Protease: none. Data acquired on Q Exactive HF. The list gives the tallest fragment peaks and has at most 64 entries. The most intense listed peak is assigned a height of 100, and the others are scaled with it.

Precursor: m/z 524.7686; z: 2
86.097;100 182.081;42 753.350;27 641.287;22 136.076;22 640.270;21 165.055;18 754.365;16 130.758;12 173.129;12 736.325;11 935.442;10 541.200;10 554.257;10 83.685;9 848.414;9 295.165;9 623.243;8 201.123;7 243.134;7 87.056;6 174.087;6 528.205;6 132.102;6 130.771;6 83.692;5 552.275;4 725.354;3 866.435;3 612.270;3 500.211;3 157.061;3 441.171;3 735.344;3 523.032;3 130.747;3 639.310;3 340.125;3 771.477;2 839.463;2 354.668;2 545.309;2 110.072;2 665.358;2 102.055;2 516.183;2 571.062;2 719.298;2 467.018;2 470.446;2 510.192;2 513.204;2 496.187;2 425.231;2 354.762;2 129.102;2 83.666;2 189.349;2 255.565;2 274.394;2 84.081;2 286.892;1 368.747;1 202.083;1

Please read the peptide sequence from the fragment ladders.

In neutral form, the 2+ precursor at m/z 524.7686 has a mass of 1047.523 Da.

y series (read from the C-terminus; start 19.018, water plus a proton):
y1 182.081: +163.063 = Y
y2 295.165: +113.084 = L/I
y4 545.309: +250.144 = a gap consistent with H + L/I
y 848.414: +303.105 = an unread stretch
y 935.442: +87.028 = S
Gap between the last y ion and the whole peptide (MH+): 113.09 = L/I

With a proton (1.007) as the starting point, the b ladder from the N-terminus reads:
b2 201.123: +200.116 = a gap consistent with L/I + S, or T + V
b 641.287: +440.164 = an unread stretch
b 754.365: +113.078 = L/I
MH+ - H2O - last b ion: 276.15 = a gap consistent with L/I + Y

The complement of y 545.309 lies 137.06 from b 641.287: H

These steps get as far as LS{303.105}HLLY, leaving the gaps open. Leu and Ile weigh the same, so both are written L.

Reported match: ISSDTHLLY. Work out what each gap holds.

- SDT: calculated 303.107, observed 303.105
Total: 1047.524 Da calculated, 1047.523 Da from the precursor.

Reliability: 0.99
Peak identities:
y1: 182.081
y2: 295.165
y4: 545.309
y7: 848.414
y8: 935.442
b2: 201.123
b6: 641.287
b7: 754.365
b8-H2O++: 425.231
a2: 173.129
SDTH internal: 441.171
immonium L/I: 86.097
immonium H: 110.072
immonium Y: 136.076